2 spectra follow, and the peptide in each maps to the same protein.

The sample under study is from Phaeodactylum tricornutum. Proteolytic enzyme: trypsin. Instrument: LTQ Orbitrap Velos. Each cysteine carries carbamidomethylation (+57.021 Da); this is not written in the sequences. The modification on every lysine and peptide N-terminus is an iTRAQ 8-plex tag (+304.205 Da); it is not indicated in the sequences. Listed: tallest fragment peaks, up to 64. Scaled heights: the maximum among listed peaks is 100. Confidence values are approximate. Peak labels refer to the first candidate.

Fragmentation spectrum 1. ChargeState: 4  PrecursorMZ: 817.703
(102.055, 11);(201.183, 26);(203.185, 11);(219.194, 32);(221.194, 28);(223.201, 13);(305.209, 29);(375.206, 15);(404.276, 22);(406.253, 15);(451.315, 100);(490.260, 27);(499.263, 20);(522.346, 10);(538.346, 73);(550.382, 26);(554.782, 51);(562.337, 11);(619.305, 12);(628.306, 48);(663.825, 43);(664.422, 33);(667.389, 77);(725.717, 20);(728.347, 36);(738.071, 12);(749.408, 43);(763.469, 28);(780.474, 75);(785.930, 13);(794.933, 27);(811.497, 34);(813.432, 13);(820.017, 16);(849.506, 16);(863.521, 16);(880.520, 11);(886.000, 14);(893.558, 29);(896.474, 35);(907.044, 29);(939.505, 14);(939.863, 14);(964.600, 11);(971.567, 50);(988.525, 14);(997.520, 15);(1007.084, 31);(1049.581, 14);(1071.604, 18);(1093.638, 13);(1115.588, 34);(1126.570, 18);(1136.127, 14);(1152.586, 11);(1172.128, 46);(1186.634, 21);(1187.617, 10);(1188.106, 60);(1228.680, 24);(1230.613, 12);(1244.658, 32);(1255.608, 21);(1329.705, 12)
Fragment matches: y1 +K (451.32); y2 +S (538.35); y3 +E (667.39); y4 +L (780.47); y5 +I (893.56); y6 +A (964.60); y7 +E (1093.64); y8²⁺ +K (763.47); y9²⁺ +L (820.02); y10²⁺ +S (863.52); y11²⁺ +S (907.04); y12²⁺ +E (971.57); y13²⁺ +A (1007.08); y14²⁺ +E (1071.60); y15²⁺ +E (1136.13); y16²⁺ +T (1186.63); b1 +T (406.25); b4 +TNQ (749.41); b5 +F (896.47); b6 +T (997.52); b7 +E (1126.57); b8 +E (1255.61); b15²⁺ (1152.59); b16²⁺ +A (1188.11); b17²⁺ +I (1244.66); y9-NH3²⁺ (811.50); precursor-NH3⁴⁺ (813.43); immonium E (102.06); intact tag (305.21)
Hits:
1. TTNQFTEEAESSLKEAILESK (confident, 99%)

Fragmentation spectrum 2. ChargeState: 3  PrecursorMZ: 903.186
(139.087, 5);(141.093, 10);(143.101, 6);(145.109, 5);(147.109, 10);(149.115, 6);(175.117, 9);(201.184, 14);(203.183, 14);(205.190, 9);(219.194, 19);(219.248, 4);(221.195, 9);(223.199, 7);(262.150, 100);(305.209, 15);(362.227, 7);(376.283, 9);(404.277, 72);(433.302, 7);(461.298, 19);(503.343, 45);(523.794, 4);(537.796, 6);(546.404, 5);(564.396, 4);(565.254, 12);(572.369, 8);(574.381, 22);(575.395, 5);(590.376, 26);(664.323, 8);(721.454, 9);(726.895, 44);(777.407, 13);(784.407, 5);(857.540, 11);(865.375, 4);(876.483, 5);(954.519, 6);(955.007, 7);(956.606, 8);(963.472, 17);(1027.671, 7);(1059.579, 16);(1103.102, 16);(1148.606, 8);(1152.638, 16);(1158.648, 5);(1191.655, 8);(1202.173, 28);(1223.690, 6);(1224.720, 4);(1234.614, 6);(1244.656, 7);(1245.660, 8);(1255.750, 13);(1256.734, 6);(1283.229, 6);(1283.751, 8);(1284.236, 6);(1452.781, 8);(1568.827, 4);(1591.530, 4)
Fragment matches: y1 +R (175.12); y2 +S (262.15); y5 +TSD (565.25); y6 +V (664.32); y7 +I (777.41); y9 +GE (963.47); y11 +GK (1452.78); y11²⁺ (726.90); y12²⁺ +D (784.41); y14²⁺ +AI (876.48); y16²⁺ +GV (954.52); y18²⁺ +PL (1059.58); y19²⁺ +S (1103.10); y20²⁺ +V (1152.64); b1 +V (404.28); b2 +V (503.34); b3 +S (590.38); b6 +PLG (857.54); b7 +V (956.61); b10 +AID (1255.75); b19²⁺ (1223.69); b3-H2O (572.37); a1 (376.28); intact tag (305.21)
Hits:
1. VVSPLGVAIDGKGEIVTSDSR (confident, 99%)

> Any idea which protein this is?
ATP synthase subunit alpha, chloroplastic (atpA, A0T0F1).

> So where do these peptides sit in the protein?
VVSPLGVAIDGKGEIVTSDSR (108-128), TTNQFTEEAESSLKEAILESK (478-498).

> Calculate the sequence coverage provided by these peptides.
42/505 residues (8%).